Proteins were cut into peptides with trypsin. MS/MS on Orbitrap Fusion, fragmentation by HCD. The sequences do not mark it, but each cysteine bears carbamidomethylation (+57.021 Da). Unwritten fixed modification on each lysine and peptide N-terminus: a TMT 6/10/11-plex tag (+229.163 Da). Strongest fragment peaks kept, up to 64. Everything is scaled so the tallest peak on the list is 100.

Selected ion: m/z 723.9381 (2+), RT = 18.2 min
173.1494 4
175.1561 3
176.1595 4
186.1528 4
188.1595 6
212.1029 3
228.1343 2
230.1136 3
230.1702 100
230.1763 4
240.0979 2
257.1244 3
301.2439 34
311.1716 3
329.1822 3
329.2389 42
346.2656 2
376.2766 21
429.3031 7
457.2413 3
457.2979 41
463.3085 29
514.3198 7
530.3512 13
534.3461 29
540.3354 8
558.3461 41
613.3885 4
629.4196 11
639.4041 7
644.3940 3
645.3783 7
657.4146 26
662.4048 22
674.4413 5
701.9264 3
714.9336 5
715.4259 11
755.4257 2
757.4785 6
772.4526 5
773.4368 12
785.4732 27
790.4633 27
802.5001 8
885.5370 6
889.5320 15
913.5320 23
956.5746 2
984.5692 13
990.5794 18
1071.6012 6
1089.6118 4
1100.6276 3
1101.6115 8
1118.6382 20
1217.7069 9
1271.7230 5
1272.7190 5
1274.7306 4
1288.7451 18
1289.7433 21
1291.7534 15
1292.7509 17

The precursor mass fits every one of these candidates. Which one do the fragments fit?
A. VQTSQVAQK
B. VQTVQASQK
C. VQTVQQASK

C, that is, VQTVQQASK.

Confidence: almost certain
Assignments:
212.1029,int(QT-H2O)
228.1343,int(VQ)
230.1136,int(QT)
230.1702,whole tag
257.1244,int(QQ)
301.2439,a(1)
311.1716,int(QTV-H2O)
329.1822,int(QTV)
329.2389,b(1)
376.2766,y(1)
429.3031,a(2)
457.2413,int(QTVQ)
457.2979,b(2)
463.3085,y(2)
530.3512,a(3)
534.3461,y(3)
540.3354,b(3)-H2O
558.3461,b(3)
629.4196,a(4)
639.4041,b(4)-H2O
644.3940,y(4)-H2O
645.3783,y(4)-NH3
657.4146,b(4)
662.4048,y(4)
714.9336,p-H2O 2+
715.4259,p-NH3 2+
757.4785,a(5)
772.4526,y(5)-H2O
773.4368,y(5)-NH3
785.4732,b(5)
790.4633,y(5)
885.5370,a(6)
889.5320,y(6)
913.5320,b(6)
956.5746,a(7)
984.5692,b(7)
990.5794,y(7)
1071.6012,b(8)
1100.6276,y(8)-H2O
1101.6115,y(8)-NH3
1118.6382,y(8)